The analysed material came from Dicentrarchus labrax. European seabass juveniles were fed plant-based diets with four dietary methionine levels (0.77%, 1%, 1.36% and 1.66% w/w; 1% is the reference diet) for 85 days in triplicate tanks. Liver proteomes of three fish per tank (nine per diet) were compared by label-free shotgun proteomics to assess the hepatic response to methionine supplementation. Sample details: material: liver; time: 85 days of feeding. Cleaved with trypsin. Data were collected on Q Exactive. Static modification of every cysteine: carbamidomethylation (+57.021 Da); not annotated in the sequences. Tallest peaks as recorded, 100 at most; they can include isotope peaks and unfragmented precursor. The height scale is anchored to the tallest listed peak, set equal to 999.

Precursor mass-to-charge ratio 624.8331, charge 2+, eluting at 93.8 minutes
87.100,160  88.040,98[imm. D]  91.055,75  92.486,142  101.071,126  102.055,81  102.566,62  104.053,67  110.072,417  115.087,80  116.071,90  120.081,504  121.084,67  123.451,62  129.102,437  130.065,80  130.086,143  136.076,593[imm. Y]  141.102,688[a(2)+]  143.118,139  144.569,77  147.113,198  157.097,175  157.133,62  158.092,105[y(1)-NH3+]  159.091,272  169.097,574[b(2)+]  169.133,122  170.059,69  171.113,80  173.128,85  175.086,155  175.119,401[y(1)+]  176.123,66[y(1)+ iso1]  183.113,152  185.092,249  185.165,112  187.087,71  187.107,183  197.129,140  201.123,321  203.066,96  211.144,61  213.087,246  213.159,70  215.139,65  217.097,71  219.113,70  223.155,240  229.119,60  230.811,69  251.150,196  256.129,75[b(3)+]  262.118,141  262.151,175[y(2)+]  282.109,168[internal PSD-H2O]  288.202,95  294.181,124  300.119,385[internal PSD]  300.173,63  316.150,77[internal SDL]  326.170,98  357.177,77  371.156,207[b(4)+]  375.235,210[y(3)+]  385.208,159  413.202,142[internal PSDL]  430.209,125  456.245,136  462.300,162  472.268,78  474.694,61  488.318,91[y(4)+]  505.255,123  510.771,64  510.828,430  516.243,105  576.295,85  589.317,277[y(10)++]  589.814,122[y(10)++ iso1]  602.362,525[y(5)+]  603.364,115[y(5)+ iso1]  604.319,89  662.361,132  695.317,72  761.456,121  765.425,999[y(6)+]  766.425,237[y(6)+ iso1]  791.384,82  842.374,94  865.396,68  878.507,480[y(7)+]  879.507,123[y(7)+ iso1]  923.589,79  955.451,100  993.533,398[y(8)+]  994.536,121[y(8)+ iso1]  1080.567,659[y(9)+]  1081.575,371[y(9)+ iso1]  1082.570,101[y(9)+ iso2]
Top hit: APSDLYNIISR (very high)
Intensity explained: 48%
Backbone bonds with an ion: 10 of 10
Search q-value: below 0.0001
From protein: Calpain-1 catalytic subunit (capn1, A0A8C4HFM4)
Position in protein: 226-236
Species: Dicentrarchus labrax